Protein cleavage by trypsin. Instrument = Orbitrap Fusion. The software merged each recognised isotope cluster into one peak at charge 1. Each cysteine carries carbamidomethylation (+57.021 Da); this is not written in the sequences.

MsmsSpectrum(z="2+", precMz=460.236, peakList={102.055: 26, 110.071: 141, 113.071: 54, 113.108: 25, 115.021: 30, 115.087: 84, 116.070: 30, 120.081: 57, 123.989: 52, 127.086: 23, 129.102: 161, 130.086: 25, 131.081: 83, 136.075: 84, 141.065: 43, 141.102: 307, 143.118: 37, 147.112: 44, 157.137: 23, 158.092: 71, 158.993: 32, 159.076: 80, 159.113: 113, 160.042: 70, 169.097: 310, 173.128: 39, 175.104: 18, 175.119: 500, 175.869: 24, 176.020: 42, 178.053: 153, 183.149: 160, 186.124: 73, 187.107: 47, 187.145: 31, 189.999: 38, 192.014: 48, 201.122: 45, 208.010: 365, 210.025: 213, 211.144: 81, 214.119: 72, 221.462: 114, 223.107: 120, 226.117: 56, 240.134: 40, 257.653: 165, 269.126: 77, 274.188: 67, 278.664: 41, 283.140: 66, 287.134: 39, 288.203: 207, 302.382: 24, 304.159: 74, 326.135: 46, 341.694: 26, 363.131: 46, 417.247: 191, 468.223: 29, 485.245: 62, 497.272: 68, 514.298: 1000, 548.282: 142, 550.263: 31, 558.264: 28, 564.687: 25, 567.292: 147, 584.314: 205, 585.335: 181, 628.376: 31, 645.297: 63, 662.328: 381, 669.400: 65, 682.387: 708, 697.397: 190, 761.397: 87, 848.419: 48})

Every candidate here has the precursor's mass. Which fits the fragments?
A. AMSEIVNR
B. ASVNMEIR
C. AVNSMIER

Chosen: B (ASVNMEIR).

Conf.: 99%
Annotated peaks:
- 175.119: y1
- 662.328: y5
- 288.203: y2
- 417.247: y3
- 548.282: y4
- 761.397: y6
- 131.081: a2
- 159.076: b2
- 158.092: y1-17
- 645.297: y5-17
- 141.065: b2-18
- 240.134: b3-18
- 102.055: immonium E